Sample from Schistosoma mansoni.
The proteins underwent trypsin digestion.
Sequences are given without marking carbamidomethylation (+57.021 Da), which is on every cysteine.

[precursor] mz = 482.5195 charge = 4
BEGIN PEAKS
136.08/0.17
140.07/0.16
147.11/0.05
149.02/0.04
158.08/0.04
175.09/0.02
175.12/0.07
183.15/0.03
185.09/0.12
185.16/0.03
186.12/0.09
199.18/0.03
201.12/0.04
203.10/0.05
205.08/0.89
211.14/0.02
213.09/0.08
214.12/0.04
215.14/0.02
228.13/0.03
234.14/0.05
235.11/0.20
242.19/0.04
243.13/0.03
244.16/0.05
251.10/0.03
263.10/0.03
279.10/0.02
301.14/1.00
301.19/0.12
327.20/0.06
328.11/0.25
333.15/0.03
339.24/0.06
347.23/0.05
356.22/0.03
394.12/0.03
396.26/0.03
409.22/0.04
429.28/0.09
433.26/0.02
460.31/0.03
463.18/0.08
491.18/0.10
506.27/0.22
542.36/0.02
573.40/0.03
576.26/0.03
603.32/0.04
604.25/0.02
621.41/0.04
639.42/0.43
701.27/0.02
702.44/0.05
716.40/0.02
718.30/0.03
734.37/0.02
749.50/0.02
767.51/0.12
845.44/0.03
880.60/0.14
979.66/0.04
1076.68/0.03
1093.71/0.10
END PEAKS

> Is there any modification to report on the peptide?
No, there is none to report.

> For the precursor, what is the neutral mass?
Neutral mass = 4 × (m/z − 1.00728) = 1926.049 Da.

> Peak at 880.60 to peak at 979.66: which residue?
The distance between the peaks is 99.06, which fits the residue mass of valine (V), 99.07.

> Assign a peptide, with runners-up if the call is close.
ETPDDYLNVLKPIKGPK [99%]

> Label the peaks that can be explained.
  147.11 y1
  244.16 y2
  301.19 y3
  429.28 y4
  542.36 y5
  639.42 y6
  767.51 y7
  880.60 y8
  979.66 y9
  1093.71 y10
  1076.68 y10-NH3
  213.09 b2-H2O
  203.10 a2
  327.20 int. LNV
  328.11 int. PDD
  339.24 int. LKP
  394.12 int. DDY
  396.26 int. PIKG
  491.18 int. PDDY
  718.30 int. PDDYLN
  136.08 immonium Y